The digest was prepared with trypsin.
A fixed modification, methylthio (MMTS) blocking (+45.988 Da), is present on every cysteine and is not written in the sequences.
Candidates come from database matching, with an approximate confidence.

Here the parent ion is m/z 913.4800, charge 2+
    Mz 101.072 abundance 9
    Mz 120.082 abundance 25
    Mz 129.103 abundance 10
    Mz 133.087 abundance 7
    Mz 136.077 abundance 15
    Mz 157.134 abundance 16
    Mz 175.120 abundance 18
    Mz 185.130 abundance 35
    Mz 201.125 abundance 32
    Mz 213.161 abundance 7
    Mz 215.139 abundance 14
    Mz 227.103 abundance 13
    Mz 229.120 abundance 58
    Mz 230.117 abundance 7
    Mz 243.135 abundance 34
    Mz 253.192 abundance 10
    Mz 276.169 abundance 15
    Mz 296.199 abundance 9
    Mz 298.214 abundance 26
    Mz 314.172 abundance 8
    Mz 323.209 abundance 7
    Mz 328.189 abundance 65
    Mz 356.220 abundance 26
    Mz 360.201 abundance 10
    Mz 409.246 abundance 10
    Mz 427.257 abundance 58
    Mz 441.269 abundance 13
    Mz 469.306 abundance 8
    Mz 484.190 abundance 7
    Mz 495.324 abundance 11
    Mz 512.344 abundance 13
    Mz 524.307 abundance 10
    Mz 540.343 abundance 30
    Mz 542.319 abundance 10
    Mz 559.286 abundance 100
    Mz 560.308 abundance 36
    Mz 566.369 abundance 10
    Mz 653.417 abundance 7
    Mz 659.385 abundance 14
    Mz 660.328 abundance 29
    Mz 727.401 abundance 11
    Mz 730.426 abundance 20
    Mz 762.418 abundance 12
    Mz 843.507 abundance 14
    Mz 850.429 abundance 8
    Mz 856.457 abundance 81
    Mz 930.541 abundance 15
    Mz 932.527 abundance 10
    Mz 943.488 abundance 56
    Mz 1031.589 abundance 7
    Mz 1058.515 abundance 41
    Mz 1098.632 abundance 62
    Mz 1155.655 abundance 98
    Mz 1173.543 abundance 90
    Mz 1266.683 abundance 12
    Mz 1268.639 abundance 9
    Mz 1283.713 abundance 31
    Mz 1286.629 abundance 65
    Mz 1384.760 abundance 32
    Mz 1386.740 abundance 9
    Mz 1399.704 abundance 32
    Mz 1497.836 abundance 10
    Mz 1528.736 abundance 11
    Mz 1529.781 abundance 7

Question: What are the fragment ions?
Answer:
- y1 +R, 175.12
- y2 +T, 276.17
- y5 +PGE, 559.29
- y6 +T, 660.33
- y8 +PV, 856.46
- y9 +S, 943.49
- y10 +D, 1058.52
- y11 +D, 1173.54
- y12 +L, 1286.63
- y13 +L, 1399.70
- b2 +AL, 185.13
- b3 +L, 298.21
- b4 +E, 427.26
- b5 +L, 540.34
- b4-H2O, 409.25
- a2, 157.13
- a5, 512.34
- int. VT, 201.13
- int. LE-CO, 215.14
- int. LD, 229.12
- int. LE, 243.14
- int. LLE, 356.22
- int. LLEL, 469.31

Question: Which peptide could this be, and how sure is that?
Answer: ALLELLDDSPVTPGETR
Confidence: 99%

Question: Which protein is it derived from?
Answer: Sphingolipid long chain base-responsive protein PIL1 (PIL1, P53252), residues 222 to 238.